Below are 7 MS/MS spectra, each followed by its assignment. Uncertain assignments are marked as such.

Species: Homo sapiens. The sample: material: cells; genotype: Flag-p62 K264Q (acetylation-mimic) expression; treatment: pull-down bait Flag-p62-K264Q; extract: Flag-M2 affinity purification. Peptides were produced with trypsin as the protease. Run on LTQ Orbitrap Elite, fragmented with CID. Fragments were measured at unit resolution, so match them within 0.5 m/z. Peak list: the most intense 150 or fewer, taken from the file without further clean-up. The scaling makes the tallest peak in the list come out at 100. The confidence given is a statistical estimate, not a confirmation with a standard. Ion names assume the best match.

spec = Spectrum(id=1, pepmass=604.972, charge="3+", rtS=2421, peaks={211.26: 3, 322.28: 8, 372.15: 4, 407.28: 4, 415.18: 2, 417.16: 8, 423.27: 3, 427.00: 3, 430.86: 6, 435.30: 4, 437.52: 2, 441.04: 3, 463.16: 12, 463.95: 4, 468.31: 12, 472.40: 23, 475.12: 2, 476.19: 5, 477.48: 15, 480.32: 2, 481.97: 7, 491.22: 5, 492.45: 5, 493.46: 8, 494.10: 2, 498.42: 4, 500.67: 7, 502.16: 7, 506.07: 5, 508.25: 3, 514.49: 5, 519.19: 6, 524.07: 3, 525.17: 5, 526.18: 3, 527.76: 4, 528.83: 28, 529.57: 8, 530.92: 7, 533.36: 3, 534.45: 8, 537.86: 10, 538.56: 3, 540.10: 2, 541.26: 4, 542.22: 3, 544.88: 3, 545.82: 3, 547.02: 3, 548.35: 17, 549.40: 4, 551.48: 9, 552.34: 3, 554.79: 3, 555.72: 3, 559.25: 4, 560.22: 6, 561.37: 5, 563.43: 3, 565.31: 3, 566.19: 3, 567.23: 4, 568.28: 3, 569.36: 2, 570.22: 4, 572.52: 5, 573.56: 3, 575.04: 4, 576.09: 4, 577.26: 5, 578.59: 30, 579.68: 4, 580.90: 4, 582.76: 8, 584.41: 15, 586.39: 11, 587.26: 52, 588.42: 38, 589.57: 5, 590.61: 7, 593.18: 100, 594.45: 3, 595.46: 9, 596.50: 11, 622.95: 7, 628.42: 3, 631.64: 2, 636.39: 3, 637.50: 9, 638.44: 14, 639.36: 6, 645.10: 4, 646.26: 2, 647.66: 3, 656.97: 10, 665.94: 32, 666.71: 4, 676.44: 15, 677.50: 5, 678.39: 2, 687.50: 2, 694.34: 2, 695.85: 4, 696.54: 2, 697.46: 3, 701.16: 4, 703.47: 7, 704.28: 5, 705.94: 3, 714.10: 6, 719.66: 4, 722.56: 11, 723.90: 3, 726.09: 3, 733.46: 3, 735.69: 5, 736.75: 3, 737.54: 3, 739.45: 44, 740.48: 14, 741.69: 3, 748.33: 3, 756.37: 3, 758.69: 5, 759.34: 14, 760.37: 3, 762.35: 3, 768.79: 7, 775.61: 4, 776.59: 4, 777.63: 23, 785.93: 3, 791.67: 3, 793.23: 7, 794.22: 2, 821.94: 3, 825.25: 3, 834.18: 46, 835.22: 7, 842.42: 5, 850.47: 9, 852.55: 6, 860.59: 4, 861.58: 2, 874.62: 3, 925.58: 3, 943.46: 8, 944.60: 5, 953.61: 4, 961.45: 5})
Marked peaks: y3 +YIK (423.27), y4 +Q (551.48), y5 +S (638.44), y6 +T (739.45), y7 +L (852.55), y8 +T (953.61), y8^2 (477.48), y10^2 +LT (584.41), b6 (759.34), b8 +TT (961.45), b9^2 +L (537.86), b13^2 (777.63), b14^2 +I (834.18), y8-H2O^2 (468.31), b8-H2O (943.46), b8-H2O^2 (472.40), b9-H2O^2 (528.83), y4 13C (552.34), y5 13C (639.36), y6 13C (740.48), b6 13C (760.37), b8-H2O 13C (944.60)
Peptide call: [Formyl]-THYSELTTLTSQYIK (confidence 75%) / THYS[Formyl]ELTTLTSQYIK (confidence 5%)

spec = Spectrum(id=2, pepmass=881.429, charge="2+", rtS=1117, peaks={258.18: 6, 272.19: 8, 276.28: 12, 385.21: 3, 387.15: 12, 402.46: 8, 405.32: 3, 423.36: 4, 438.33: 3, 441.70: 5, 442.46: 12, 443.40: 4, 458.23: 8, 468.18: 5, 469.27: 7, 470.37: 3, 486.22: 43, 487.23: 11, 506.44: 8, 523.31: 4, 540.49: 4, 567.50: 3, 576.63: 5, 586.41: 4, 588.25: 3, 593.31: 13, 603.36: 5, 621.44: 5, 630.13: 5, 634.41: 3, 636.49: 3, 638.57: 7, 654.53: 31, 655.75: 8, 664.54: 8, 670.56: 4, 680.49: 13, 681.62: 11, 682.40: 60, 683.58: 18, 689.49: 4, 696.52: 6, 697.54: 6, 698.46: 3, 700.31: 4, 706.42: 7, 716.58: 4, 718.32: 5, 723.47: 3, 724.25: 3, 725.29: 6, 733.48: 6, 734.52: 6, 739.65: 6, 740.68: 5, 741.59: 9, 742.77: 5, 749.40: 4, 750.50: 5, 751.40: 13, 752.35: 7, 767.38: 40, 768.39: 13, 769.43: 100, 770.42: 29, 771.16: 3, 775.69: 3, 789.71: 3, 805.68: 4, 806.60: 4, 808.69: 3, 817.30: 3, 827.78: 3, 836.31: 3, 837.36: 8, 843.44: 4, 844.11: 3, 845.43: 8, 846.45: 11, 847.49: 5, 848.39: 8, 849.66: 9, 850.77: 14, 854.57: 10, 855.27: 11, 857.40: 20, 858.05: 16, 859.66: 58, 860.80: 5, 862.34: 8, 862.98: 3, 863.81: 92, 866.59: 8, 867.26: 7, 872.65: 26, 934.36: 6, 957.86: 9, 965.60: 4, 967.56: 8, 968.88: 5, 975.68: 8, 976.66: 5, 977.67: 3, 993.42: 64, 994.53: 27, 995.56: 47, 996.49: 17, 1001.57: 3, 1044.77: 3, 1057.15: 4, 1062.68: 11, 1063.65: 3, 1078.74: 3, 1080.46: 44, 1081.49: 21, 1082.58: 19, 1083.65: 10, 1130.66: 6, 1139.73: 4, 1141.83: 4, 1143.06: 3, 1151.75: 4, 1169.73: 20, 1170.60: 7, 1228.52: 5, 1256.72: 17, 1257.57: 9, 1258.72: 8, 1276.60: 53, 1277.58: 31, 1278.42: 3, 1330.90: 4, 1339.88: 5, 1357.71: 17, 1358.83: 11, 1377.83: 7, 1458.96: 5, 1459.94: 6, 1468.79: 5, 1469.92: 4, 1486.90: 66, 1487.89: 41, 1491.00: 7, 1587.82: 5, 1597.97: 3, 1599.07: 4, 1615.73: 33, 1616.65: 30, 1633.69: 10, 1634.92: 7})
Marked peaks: y2 +EK (276.28), y3 +E (405.32), y5 +ST (593.31), y7 +SS (767.38), y9 +PE (993.42), y10 +S (1080.46), y12 +PV (1276.60), b2 +[Formyl]-SR (272.19), b3 +L (385.21), b4 +T (486.22), b6 +PV (682.40), b7 +S (769.43), b8 +P (866.59), b9 +E (995.56), b10 +S (1082.58), b11 +S (1169.73), b12 +S (1256.72), b13 +T (1357.71), b14 +E (1486.90), b15 +E (1615.73), y2-H2O (258.18), y3-H2O (387.15), y7-H2O (749.40), b4-H2O (468.18), b4-NH3 (469.27), b7-H2O (751.40), b8-H2O (848.39), b14-H2O (1468.79), a4 (458.23), a9 (967.56), y13-H2O^2 or y6 (680.49), p-H2O^2 (872.65), b4 13C (487.23), b6 13C (683.58), y7 13C (768.39), b7 13C (770.42), y9 13C (994.53), b9 13C (996.49), y10 13C (1081.49), b10 13C (1083.65), b11 13C (1170.60), b12 13C (1257.57), y12 13C (1277.58), b13 13C (1358.83), b14-H2O 13C (1469.92), b14 13C (1487.89), b15 13C (1616.65)
Peptide call: [Formyl]-SRLTPVSPESSSTEEK (confidence 85%)

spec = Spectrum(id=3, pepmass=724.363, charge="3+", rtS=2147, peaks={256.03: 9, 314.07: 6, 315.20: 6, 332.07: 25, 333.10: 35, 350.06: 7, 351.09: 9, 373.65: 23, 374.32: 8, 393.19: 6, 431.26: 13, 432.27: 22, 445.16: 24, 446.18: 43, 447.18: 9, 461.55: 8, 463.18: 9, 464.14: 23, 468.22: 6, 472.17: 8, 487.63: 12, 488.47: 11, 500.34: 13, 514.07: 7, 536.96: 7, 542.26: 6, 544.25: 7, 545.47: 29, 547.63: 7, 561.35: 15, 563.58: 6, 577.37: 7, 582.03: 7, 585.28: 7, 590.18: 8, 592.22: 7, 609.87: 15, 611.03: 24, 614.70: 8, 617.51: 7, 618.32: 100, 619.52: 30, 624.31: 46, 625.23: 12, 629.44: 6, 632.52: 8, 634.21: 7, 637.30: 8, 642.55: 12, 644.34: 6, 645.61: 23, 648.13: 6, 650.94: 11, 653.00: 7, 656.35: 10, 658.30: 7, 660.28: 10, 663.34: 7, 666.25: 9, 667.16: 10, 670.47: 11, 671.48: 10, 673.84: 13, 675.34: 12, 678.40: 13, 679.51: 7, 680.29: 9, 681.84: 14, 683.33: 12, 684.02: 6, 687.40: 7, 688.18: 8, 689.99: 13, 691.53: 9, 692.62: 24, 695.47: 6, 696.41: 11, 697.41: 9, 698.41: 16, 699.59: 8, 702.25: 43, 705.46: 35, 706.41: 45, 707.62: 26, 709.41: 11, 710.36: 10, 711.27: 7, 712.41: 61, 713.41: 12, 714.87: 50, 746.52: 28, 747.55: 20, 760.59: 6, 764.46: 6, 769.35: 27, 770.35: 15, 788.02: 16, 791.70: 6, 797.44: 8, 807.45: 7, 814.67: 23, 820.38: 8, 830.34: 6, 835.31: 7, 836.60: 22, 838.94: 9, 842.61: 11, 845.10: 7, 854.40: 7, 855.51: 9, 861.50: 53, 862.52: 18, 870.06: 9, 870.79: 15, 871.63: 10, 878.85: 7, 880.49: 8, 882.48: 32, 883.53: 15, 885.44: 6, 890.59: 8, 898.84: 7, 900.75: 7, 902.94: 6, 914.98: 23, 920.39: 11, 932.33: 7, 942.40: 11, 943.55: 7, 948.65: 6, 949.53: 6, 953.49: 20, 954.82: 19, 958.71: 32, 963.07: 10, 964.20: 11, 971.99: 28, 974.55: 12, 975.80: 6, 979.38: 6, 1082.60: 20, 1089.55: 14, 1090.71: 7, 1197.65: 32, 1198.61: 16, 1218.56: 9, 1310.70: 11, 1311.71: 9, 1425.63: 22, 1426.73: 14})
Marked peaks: y3 +SAR (333.10), y4 +V (432.27), y5 +E (561.35), y6 +G (618.32), y7 +K (746.52), y8 +D (861.50), y9 +I (974.55), y10 +D (1089.55), y10^2 (545.47), y11 +E (1218.56), y11^2 (609.87), y12^2 +A (645.61), y13^2 +L (702.25), y15^2 +DG (788.02), y16^2 +P (836.60), y18^2 +PF (958.71), b4 (500.34), b6 +PD (712.41), b7 +G (769.35), b8 +L (882.48), b9 +A (953.49), b10 +E (1082.60), b11 +D (1197.65), b12 +I (1310.70), b13 +D (1425.63), b16^2 +KGE (870.79), y3-H2O (315.20), b7 13C (770.35), y8 13C (862.52), b8 13C (883.53), y10 13C (1090.71), b11 13C (1198.61), b12 13C (1311.71), b13 13C (1426.73)
Peptide call: [Formyl]-ARPFPDGLAEDIDKGEVSAR (confidence 80%)

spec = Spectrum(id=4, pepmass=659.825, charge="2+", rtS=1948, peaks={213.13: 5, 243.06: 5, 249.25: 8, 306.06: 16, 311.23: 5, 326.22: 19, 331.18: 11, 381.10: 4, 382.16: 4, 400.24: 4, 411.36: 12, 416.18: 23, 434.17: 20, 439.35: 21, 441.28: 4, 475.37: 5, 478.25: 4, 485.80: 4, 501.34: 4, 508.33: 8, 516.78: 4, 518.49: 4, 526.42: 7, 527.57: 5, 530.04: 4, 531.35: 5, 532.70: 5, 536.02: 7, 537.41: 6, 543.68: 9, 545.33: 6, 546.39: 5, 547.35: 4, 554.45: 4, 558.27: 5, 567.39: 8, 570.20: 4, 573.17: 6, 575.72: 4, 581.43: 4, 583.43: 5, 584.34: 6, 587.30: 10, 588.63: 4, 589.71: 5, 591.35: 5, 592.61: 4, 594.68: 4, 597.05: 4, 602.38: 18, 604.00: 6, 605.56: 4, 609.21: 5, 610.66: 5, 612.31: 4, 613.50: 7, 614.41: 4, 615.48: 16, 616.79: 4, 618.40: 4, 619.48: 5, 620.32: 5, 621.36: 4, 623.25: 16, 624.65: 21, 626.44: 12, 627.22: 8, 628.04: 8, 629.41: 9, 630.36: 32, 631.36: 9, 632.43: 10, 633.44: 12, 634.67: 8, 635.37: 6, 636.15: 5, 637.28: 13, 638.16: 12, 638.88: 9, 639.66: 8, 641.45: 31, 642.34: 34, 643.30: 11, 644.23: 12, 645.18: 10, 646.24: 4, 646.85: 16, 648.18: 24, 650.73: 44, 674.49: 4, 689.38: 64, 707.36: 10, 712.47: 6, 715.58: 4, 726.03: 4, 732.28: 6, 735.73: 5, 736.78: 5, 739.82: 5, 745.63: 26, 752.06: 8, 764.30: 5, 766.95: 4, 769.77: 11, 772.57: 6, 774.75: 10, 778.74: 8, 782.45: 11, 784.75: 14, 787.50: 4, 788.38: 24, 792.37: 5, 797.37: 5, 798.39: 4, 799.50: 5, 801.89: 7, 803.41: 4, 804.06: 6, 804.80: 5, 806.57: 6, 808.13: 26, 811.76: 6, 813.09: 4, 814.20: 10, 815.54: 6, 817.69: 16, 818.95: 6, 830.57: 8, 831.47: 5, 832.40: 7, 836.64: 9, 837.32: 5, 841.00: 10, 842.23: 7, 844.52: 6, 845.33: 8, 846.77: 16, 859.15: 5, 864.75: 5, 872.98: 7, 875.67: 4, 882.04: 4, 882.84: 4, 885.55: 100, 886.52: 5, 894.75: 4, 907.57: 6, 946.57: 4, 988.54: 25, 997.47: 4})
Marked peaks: y3 +PSK (331.18), y4 +F (478.25), y6 +PN (689.38), y7 +V (788.38), y8 +P (885.55), b2 +[Formyl]-YG (249.25), b3 +G (306.06), b4 +Q (434.17), b6 +PV (630.36), b9 +PNF (988.54), b4-H2O (416.18), b6-H2O (612.31), p-H2O^2 (650.73), b6 13C (631.36), y8 13C (886.52)
Peptide call: [Formyl]-YGGQPVPNFPSK (confidence 80%)

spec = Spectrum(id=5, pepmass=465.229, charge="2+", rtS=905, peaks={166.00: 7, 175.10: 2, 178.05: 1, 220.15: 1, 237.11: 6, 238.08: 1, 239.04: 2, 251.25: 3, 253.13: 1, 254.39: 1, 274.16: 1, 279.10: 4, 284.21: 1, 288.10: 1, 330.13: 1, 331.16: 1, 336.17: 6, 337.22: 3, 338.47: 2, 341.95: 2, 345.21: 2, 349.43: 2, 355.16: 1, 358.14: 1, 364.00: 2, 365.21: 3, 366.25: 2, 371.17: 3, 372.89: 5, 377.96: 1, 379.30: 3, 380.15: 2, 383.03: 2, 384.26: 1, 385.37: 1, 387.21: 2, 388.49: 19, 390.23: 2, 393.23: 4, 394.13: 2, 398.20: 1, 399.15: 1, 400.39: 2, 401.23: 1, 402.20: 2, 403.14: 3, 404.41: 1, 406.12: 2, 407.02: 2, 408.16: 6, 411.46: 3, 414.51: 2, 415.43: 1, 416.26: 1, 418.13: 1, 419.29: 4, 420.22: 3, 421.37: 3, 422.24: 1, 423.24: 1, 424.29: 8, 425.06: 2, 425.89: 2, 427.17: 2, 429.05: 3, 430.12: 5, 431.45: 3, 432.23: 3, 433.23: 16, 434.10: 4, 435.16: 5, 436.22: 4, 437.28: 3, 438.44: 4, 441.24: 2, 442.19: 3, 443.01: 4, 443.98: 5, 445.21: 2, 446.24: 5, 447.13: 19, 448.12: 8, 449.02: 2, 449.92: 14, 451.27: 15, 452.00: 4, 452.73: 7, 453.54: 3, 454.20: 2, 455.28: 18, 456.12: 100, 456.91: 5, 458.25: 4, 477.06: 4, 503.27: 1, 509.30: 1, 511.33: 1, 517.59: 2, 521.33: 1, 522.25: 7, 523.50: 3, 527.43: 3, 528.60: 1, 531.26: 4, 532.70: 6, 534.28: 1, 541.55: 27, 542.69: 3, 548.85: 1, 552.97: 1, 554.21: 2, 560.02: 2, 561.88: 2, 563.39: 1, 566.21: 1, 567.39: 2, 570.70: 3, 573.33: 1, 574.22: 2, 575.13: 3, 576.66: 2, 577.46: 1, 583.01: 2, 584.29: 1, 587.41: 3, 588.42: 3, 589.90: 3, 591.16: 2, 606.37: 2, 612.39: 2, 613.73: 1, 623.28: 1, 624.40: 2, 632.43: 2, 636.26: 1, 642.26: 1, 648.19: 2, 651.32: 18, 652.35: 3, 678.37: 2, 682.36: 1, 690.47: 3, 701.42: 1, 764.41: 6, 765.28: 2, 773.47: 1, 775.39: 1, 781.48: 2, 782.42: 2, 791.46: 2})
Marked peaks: y1 +R (175.10), y3 +M[Oxidation]I (435.16), y4 +S (522.25), y5 +E (651.32), y6 +I (764.41), b1 +[Formyl]-H (166.00), b2 +I (279.10), b3 +E (408.16), b3-H2O (390.23), p-H2O^2 (456.12), y5 13C (652.35), y6 13C (765.28)
Peptide call: [Formyl]-HIESM[Oxidation]IR (confidence 55%)

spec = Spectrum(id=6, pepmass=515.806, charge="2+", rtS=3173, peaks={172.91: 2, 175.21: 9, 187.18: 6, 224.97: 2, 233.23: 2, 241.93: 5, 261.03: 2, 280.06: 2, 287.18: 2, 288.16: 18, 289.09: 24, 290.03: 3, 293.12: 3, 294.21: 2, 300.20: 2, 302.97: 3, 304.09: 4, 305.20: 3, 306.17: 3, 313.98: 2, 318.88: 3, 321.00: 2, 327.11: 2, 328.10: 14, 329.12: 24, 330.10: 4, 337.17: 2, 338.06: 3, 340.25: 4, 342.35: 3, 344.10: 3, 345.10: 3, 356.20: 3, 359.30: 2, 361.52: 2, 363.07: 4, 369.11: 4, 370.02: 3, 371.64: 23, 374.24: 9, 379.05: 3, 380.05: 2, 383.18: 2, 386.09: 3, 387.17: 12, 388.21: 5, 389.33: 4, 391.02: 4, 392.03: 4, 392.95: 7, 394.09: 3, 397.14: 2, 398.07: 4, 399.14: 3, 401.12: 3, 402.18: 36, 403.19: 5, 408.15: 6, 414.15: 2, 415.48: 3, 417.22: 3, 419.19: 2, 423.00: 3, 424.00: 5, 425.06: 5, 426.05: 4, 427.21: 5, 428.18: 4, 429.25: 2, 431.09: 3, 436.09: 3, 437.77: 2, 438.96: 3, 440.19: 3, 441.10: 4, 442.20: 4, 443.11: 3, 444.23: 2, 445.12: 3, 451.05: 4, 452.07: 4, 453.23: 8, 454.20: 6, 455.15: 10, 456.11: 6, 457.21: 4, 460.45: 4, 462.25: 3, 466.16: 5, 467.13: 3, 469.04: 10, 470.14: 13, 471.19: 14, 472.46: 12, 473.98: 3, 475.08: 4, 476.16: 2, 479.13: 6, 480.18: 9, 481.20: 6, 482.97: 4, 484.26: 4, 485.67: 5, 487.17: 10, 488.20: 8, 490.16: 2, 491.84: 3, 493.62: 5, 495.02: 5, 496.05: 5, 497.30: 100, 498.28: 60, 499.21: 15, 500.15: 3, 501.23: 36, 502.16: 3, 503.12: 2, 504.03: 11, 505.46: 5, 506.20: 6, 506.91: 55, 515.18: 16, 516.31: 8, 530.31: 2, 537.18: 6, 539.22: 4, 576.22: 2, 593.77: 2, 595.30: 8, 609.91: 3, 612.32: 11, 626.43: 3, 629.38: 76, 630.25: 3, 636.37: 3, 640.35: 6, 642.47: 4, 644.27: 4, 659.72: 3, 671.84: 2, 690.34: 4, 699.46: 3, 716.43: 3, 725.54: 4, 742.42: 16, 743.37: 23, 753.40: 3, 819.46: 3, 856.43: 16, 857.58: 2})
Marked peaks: y1 +R (175.21), y2 +L (288.16), y3 +V (387.17), y4 +N (501.23), y5 +Q (629.38), y6 +I (742.42), y6^2 (371.64), b2 +[Formyl]-FL (289.09), b3 +I (402.18), b4 +Q (530.31), b5 +N (644.27), b6 +V (743.37), b7 +L (856.43), y5-NH3 (612.32), a3 (374.24), p-H2O^2 (506.91), b3 13C (403.19), y4 13C (502.16), y5 13C (630.25), b7 13C (857.58)
Peptide call: [Formyl]-FLIQNVLR (confidence 90%)

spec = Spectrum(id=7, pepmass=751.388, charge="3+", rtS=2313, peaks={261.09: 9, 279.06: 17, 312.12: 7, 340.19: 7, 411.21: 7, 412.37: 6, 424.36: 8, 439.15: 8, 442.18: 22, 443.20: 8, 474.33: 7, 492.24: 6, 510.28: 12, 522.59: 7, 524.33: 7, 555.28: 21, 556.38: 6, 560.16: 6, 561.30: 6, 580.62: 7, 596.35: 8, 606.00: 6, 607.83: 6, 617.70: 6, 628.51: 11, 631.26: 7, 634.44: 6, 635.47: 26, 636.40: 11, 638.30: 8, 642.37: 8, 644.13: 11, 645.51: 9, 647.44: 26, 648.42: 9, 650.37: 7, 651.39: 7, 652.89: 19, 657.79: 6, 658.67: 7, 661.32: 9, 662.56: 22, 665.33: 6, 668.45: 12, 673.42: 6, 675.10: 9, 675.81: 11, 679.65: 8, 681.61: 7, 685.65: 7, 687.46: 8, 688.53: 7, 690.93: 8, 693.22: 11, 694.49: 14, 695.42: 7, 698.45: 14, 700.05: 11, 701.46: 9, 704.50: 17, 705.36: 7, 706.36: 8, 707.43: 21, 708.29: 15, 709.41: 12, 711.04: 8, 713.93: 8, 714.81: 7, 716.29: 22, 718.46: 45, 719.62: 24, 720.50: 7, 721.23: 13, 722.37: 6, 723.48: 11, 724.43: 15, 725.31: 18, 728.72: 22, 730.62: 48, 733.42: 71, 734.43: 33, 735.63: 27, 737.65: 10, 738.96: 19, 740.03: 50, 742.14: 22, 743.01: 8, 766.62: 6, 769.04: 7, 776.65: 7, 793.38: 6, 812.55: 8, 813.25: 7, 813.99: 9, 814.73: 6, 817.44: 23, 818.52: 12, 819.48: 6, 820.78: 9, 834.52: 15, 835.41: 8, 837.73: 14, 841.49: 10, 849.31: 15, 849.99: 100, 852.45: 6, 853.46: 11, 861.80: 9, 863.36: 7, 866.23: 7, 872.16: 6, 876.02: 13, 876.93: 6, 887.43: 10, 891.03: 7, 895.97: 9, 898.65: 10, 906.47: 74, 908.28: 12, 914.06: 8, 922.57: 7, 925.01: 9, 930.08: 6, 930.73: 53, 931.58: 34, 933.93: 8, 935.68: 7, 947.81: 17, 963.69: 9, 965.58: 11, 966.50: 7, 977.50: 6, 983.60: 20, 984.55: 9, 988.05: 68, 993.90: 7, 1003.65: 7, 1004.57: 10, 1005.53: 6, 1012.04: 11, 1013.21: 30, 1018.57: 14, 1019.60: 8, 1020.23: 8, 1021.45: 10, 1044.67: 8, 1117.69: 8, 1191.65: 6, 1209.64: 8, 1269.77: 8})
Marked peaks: y3 +YTR (439.15), y4 +A (510.28), y5 +H (647.44), y7 +VA (817.44), y8 +L (930.73), y11 +PEL (1269.77), y11^2 (635.47), y12^2 +E (700.05), y16^2 (906.47), b2 +[Formyl]-IH (279.06), b3 +Y (442.18), b4 +I (555.28), b8 (983.60), b10 +PE (1209.64), b15^2 (872.16), b2-H2O (261.09), b8-H2O (965.58), y6 or b12^2 (718.46), b3 13C (443.20), b4 13C (556.38), y5 13C (648.42), y7 13C (818.52), y8 13C (931.58), b8 13C (984.55)
Peptide call: [Formyl]-IHYIGQNEPELLVAHAYTR (confidence 85%)